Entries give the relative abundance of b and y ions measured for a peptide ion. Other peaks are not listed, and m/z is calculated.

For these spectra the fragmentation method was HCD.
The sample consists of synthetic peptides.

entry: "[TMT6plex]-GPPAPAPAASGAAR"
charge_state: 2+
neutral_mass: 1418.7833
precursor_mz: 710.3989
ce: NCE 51
m_z: [175.119, 246.156, 287.192, 317.193, 350.690, 374.215, 384.244, 461.247, 481.297, 532.284, 552.334, 603.321, 649.387, 700.374, 720.424, 771.411, 868.464, 939.501, 1036.553, 1133.606]
ab: [599, 70, 999, 50, 50, 110, 420, 100, 40, 140, 679, 110, 30, 280, 300, 70, 210, 60, 100, 40]
annotation: ["y(1)", "y(2)", "b(1)", "y(3)", "y(8)++", "y(4)", "b(2)", "y(5)", "b(3)", "y(6)", "b(4)", "y(7)", "b(5)", "y(8)", "b(6)", "y(9)", "y(10)", "y(11)", "y(12)", "y(13)"]

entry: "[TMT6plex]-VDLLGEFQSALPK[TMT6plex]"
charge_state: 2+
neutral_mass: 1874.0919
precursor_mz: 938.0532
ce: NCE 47
m_z: [329.239, 376.276, 444.266, 473.328, 557.350, 586.413, 670.434, 727.455, 856.498, 1003.566, 1131.625, 1218.657]
ab: [170, 160, 999, 450, 270, 20, 130, 110, 150, 30, 20, 10]
annotation: ["b(1)", "y(1)", "b(2)", "y(2)", "b(3)", "y(3)", "b(4)", "b(5)", "b(6)", "b(7)", "b(8)", "b(9)"]

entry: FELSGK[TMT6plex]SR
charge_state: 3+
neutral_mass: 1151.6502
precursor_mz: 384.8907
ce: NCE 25
m_z: [175.119, 277.118, 338.719, 382.235, 438.777, 503.298]
ab: [20, 130, 50, 260, 999, 440]
annotation: ["y(1)", "b(2)", "y(4)++", "y(5)++", "y(6)++", "y(7)++"]

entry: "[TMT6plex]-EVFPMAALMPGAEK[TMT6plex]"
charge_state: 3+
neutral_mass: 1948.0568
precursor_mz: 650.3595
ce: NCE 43
m_z: [359.213, 365.718, 376.276, 458.281, 505.318, 576.355, 605.350, 633.377, 702.402, 730.430, 833.443, 861.470, 904.480, 975.517, 1088.601]
ab: [160, 130, 240, 290, 160, 140, 999, 410, 40, 679, 350, 30, 290, 310, 20]
annotation: ["b(1)", "y(5)++", "y(1)", "b(2)", "y(2)", "y(3)", "b(3)", "y(4)", "b(4)", "y(5)", "b(5)", "y(6)", "b(6)", "b(7)", "b(8)"]

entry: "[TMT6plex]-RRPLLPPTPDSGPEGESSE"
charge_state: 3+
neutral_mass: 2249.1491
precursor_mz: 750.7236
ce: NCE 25
m_z: [148.060, 235.092, 271.690, 322.124, 376.758, 433.300, 451.167, 481.827, 508.189, 530.353, 580.877, 686.917, 730.433, 734.284, 758.943, 791.305, 807.470, 871.991, 878.337, 900.502, 965.023, 1008.539, 1052.055, 1090.417, 1385.570]
ab: [358, 576, 22, 293, 33, 206, 33, 33, 119, 11, 239, 815, 109, 76, 250, 33, 33, 608, 228, 293, 999, 500, 185, 98, 65]
annotation: ["y(1)", "y(2)", "b(2)++", "y(3)", "b(4)++", "b(5)++", "y(4)", "b(6)++", "y(5)", "b(7)++", "b(8)++", "b(10)++", "b(11)++", "y(7)", "b(12)++", "y(8)", "b(13)++", "b(14)++", "y(9)", "b(15)++", "b(16)++", "b(17)++", "b(18)++", "y(11)", "y(14)"]

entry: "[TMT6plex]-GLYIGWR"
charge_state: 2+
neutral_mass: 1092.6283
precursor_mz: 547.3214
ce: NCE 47
m_z: [175.119, 287.192, 361.198, 400.276, 418.220, 531.304, 563.339, 676.423, 694.367, 733.445, 807.451]
ab: [709, 410, 80, 999, 120, 80, 929, 170, 60, 200, 20]
annotation: ["y(1)", "b(1)", "y(2)", "b(2)", "y(3)", "y(4)", "b(3)", "b(4)", "y(5)", "b(5)", "y(6)"]

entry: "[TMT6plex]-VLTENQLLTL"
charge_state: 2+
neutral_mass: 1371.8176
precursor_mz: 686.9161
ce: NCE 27
m_z: [132.102, 233.150, 329.239, 346.234, 442.323, 543.370, 672.413, 786.456, 914.514, 1027.599, 1140.683]
ab: [36, 713, 54, 107, 107, 143, 232, 125, 999, 660, 428]
annotation: ["y(1)", "y(2)", "b(1)", "y(3)", "b(2)", "b(3)", "b(4)", "b(5)", "b(6)", "b(7)", "b(8)"]